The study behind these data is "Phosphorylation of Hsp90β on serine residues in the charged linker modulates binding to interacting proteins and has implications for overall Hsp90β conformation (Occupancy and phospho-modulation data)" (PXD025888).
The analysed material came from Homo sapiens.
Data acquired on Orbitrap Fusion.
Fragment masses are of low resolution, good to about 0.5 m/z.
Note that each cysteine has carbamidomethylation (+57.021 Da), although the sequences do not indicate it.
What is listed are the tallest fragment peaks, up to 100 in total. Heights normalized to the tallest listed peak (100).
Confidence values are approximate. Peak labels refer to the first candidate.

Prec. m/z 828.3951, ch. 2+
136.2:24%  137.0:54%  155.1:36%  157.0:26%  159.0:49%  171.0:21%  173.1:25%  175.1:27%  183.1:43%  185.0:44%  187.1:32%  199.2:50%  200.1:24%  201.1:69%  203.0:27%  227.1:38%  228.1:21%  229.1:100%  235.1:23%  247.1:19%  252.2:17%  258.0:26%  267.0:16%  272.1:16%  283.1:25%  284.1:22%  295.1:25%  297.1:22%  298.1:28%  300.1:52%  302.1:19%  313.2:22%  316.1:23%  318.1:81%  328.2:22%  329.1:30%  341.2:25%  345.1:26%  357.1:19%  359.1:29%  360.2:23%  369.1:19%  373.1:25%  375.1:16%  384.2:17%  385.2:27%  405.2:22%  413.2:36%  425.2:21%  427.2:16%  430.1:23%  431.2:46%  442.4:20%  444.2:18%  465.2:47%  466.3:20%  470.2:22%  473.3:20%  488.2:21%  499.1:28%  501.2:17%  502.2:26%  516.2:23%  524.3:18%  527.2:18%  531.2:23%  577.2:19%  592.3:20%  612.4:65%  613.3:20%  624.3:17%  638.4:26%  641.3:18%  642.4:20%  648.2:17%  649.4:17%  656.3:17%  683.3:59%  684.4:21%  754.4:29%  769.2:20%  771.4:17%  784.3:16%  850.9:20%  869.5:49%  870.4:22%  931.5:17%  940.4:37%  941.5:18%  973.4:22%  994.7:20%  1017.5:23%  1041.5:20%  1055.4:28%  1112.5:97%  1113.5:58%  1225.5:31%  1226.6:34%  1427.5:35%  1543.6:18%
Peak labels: {"y1+": 155.1, "y2+": 318.1, "y3+": 465.2, "y4+": 612.4, "y5+": 683.3, "y6+": 869.5, "y7+": 940.4, "y8+": 1055.4, "y9+": 1112.5, "y10+": 1225.5, "y12+": 1427.5, "b2+": 229.1, "b3+": 316.1, "b4+": 431.2, "b9+": 973.4, "y1-H2O+": 137.0, "y2-H2O+": 300.1, "b3-H2O+": 298.1, "b4-H2O+": 413.2, "b8-H2O+": 769.2, "a2+": 201.1, "a5+": 516.2, "immonium W": 159.0, "y3+ 13C": 466.3, "y4+ 13C": 613.3, "y5+ 13C": 684.4, "y6+ 13C": 870.4, "y7+ 13C": 941.5, "y9+ 13C": 1113.5}
ID: IDSDLGDAWAFFYK[Label:13C(6)15N(2)] (99%)
Calculated mass: 1654.7759 Da; Error: -0.1 ppm; Cleavages seen: 12 of 13; Taxon: Homo sapiens; Precursor neutral mass: 1654.776 Da